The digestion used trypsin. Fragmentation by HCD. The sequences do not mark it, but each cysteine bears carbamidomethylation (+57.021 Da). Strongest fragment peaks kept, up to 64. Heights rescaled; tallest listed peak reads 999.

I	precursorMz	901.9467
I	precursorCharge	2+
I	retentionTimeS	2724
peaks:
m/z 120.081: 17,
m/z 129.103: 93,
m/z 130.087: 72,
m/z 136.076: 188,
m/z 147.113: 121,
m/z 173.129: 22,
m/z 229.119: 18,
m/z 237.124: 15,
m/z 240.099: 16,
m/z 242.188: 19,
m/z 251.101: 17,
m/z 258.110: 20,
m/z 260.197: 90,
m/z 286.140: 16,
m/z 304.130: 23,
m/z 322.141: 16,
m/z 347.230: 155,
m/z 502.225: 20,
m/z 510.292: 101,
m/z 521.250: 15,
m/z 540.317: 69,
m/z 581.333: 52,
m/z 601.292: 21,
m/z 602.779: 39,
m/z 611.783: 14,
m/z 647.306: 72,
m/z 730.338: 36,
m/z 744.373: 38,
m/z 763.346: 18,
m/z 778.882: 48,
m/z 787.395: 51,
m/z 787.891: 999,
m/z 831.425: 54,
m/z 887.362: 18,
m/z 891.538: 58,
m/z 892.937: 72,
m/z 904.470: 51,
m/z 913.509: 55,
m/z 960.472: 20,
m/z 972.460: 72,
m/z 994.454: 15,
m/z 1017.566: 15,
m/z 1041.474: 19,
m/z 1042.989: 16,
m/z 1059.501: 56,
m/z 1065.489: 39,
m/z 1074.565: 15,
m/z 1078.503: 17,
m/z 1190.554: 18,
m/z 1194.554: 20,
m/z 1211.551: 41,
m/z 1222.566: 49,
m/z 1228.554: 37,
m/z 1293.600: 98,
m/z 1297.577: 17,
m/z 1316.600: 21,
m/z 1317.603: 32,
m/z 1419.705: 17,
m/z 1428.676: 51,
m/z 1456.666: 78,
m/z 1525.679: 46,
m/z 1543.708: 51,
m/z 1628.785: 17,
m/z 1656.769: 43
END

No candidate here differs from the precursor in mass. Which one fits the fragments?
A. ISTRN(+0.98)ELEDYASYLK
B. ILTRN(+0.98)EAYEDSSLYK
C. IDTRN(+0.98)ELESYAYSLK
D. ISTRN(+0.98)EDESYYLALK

C, peptide IDTRN(+0.98)ELESYAYSLK. How many b and y ions does each candidate match? 11 for A, 6 for B, 20 for C and 4 for D.

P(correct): 99%
Interpreted peaks: 129.103 y1-18; 130.087 y1-17; 136.076 immonium Y; 147.113 y1; 229.119 b2; 242.188 y2-18; 260.197 y2; 304.130 internal SYA-18; 322.141 internal SYA; 347.230 y3; 502.225 internal TRN(+0.98)E; 510.292 y4; 521.250 b9-18(2+); 581.333 y5; 601.292 b5; 602.779 b10-18(2+); 611.783 b10(2+); 647.306 b11(2+); 730.338 b6; 763.346 b13-18(2+); 778.882 y13-18(2+); 787.891 y13(2+); 831.425 y7; 892.937 precursor-18(2+); 960.472 y8; 972.460 b8; 1041.474 b9-18; 1059.501 b9; 1222.566 b10; 1293.600 b11; 1428.676 a12; 1456.666 b12; 1525.679 b13-18; 1543.708 b13; 1628.785 a14; 1656.769 b14